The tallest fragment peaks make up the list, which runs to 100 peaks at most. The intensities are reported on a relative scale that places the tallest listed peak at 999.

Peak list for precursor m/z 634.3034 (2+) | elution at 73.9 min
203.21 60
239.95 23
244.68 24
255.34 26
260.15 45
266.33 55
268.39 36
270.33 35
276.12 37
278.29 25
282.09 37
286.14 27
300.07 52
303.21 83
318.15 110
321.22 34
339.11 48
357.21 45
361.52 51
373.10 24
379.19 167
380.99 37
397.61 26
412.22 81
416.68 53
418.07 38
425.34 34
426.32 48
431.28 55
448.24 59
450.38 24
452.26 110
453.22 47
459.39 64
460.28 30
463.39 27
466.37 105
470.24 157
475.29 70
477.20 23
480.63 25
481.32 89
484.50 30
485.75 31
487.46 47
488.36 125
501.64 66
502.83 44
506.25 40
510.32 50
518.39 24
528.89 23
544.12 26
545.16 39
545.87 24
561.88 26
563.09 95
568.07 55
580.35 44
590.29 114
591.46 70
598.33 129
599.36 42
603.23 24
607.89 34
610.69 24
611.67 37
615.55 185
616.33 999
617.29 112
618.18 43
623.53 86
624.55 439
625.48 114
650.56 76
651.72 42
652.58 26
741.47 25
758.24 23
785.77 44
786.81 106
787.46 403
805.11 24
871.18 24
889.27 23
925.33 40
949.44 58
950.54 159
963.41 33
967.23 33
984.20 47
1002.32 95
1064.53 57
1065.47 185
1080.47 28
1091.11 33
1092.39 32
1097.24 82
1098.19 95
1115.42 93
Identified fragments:
m/z 266.33: y2
m/z 379.19: y3
m/z 510.32: y4
m/z 624.55: y5
m/z 787.46: y6
m/z 950.54: y7
m/z 1065.47: y8
m/z 203.21: b2
m/z 318.15: b3
m/z 481.32: b4
m/z 758.24: b6
m/z 889.27: b7
m/z 1002.32: b8
m/z 1115.42: b9
m/z 300.07: b3-H2O
Ranked matches:
* DSDYYNMLLK(+6), probability 0.99
Monoisotopic mass: 1266.5898 Da
Organism: Mus musculus
Measured neutral mass: 1266.592 Da

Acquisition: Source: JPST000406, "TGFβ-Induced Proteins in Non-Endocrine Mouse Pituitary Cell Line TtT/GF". The sample analysed here came from Mus musculus. Conditions of this sample: strain: TtT/GF; material: cultured cells; silac mix: vehicle (light) and SB431542 TGFβ receptor I inhibitor (heavy); fraction: fraction 1. Proteins were proteolysed with trypsin. The instrument used was LTQ Orbitrap. Fragment masses are of low resolution, good to about 0.5 m/z.